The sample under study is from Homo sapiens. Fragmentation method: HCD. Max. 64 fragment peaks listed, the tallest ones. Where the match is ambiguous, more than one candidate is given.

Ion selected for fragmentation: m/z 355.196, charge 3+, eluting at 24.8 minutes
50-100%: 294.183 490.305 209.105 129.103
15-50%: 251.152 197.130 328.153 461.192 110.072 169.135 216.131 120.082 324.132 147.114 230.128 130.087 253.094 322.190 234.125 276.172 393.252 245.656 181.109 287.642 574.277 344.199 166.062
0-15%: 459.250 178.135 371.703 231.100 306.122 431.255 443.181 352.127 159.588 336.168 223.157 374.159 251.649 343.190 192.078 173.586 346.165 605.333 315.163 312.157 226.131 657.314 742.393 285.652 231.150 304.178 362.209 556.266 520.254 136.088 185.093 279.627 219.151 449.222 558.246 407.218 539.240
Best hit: LHAHDPVFK [high]
Elemental formula: C50H74N14O12 | Backbone bonds with an ion: 7 of 8 | From protein: Phytanoyl-CoA dioxygenase domain-containing protein 1 (PHYHD1, Q5SRE7) | Organism: Homo sapiens | Observed mass: 1062.566 Da
Assignments:
mz,ion
110.072,imm H
120.082,imm F
129.103,y1-H2O
130.087,y1-NH3
147.114,y1
181.109,int(HA-CO)
197.130,y3++
209.105,int(HA)
223.157,a2
230.128,b4++
245.656,y4++
251.152,b2
253.094,int(HD)
276.172,y2-H2O
287.642,b5++
294.183,y2
304.178,b3-H2O
312.157,int(DPV)
322.190,b3
324.132,int(AHD)
336.168,b6++
344.199,int(PVF)
346.165,int(HAH)
371.703,y6++
393.252,y3
407.218,y7++
431.255,a4
459.250,b4
461.192,int(HAHD)
490.305,y4
556.266,b5-H2O
574.277,b5
605.333,y5
742.393,y6